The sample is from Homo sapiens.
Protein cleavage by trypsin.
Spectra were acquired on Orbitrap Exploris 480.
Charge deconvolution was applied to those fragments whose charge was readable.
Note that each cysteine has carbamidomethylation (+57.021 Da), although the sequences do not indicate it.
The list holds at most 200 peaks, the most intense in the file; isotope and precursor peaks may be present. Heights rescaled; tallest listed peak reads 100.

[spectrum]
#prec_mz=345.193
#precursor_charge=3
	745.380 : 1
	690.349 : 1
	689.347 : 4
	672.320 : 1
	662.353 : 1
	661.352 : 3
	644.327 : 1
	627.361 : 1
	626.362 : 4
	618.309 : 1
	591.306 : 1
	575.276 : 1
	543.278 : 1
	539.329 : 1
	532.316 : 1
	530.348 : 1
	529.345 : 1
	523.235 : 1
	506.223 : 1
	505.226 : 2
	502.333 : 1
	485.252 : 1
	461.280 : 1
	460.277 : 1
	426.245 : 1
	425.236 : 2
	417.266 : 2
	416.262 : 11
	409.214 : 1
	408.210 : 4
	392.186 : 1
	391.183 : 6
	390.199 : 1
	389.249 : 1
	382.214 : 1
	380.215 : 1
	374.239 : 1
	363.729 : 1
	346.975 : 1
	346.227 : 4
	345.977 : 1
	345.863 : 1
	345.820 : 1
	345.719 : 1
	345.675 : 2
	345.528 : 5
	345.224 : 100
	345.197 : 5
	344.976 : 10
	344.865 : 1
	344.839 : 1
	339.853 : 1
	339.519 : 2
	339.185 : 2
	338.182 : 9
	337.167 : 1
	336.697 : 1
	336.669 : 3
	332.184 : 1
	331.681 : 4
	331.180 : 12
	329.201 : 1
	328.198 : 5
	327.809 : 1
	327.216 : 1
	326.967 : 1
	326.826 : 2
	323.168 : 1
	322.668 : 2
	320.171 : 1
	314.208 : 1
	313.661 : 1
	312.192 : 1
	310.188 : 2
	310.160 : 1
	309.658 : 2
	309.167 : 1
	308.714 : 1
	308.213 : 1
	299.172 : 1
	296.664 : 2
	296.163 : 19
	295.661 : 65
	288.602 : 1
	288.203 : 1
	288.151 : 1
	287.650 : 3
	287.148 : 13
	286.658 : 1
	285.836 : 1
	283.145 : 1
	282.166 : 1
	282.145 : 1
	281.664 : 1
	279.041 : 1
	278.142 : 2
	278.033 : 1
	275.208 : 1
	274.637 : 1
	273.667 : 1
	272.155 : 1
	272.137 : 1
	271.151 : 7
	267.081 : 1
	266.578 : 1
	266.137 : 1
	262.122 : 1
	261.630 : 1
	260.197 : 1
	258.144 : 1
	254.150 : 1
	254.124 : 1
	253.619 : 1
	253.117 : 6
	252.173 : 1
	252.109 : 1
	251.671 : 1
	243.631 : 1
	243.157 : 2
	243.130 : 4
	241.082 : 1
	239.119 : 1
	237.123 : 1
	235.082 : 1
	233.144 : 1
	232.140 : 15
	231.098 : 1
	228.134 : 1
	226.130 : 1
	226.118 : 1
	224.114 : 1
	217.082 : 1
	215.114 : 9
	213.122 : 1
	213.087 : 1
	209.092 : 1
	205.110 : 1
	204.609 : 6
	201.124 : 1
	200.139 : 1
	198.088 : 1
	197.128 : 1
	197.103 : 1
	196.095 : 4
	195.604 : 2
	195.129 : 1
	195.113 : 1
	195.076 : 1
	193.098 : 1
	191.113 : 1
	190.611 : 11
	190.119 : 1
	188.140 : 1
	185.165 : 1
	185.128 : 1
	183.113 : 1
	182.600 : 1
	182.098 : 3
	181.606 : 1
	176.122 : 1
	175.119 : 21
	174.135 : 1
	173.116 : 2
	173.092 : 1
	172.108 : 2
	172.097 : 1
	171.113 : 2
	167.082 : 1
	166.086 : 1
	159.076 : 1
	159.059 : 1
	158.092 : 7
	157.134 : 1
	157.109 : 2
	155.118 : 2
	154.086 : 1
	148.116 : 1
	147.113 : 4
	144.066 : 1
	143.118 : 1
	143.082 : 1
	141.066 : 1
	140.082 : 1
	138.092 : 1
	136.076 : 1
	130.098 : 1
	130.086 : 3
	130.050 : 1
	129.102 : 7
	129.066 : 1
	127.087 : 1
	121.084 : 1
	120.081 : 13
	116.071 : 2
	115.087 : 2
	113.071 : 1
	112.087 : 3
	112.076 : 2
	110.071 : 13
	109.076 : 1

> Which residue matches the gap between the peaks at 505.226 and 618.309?
The two peaks differ by 113.083; this matches leucine or isoleucine (L/I), residue mass 113.084.

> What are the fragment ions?
imm(H) at 110.071, imm(R-NH3) at 112.087, y1-H2O at 157.109, y1-NH3 at 158.092, y3^2 at 173.116, y1 at 175.119, y1+i at 176.122, b3-H2O^2 at 195.604, b3-NH3^2 at 196.095, b3^2 at 204.609, b3^2+i at 205.110, y2-NH3 at 215.114, y2 at 232.140, y2+i at 233.144, a2 at 243.157, b4^2 at 253.117, b4^2+i at 253.619, b2-NH3 at 254.124, b2 at 271.151, b2+i at 272.155, int N(-nh3)LA at 282.145, b5^2 at 309.658, b5^2+i at 310.160, y3-H2O at 327.216, y3-NH3 at 328.198, y3-NH3+i at 329.201, a3 at 380.215, y7^2 at 382.214, b3-H2O at 390.199, b3-NH3 at 391.183, b3-NH3+i at 392.186, b3 at 408.210, b3+i at 409.214, y4 at 416.262, y4+i at 417.266, b4 at 505.226, y5 at 529.345, y5+i at 530.348, b5 at 618.309, y6 at 626.362, y6+i at 627.361, a6 at 661.352, a6+i at 662.353, b6-NH3 at 672.320, b6 at 689.347, b6+i at 690.349

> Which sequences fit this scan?
RNHN(-nh3)LALGR
Confidence: 0.90

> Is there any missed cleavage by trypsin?
1; cleavage was missed after R1.

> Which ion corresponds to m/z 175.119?
Assignment for m/z 175.119: y1, i.e. the last residue (R), charge 1+.

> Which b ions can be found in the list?
b2, b3, b4, b5 and b6.